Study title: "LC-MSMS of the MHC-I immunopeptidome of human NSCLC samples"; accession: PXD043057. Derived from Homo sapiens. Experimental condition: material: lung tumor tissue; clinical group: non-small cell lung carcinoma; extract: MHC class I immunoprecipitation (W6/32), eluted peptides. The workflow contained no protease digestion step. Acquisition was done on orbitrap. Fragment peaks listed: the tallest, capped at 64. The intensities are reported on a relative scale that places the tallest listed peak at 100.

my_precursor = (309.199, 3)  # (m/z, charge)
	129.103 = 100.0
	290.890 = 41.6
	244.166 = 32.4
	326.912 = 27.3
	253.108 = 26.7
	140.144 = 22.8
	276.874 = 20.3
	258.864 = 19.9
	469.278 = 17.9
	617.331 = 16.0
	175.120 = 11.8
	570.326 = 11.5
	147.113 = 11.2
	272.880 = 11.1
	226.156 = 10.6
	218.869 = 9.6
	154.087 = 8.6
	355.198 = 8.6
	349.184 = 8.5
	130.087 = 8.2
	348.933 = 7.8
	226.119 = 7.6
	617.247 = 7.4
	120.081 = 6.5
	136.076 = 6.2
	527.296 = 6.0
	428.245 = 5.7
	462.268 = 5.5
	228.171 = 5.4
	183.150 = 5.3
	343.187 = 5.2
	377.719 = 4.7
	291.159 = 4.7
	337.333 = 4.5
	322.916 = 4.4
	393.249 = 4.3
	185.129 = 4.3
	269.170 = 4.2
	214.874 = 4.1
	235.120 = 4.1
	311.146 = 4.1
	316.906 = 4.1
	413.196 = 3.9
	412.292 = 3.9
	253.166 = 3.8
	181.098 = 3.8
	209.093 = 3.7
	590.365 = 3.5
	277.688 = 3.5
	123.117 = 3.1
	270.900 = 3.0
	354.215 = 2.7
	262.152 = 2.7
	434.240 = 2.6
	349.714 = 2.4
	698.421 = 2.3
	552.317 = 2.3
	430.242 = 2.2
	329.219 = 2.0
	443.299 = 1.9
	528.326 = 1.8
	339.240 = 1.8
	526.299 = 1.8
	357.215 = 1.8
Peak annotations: y1 +K at 147.113, y2 +P at 244.166, y4 +PQ at 469.278, y5 +T at 570.326, y6 +K at 698.421, y6^2 at 349.714, b2 +KV at 228.171, b5^2 +KTP at 277.688, y1-H2O at 129.103, y1-NH3 at 130.087, y2-H2O at 226.156, y3-H2O at 354.215, y3-NH3 at 355.198, y5-H2O at 552.317, b3-NH3 at 339.240
Top hit: KVKTPQPK (confidence 99%)
PTMs: none
Formula: C42H76N12O11
Monoisotopic mass: 924.5757 Da
Explained intensity: 37%
Bonds covered: 6 of 7
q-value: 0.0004
Residues the ladder does not order: K1-V2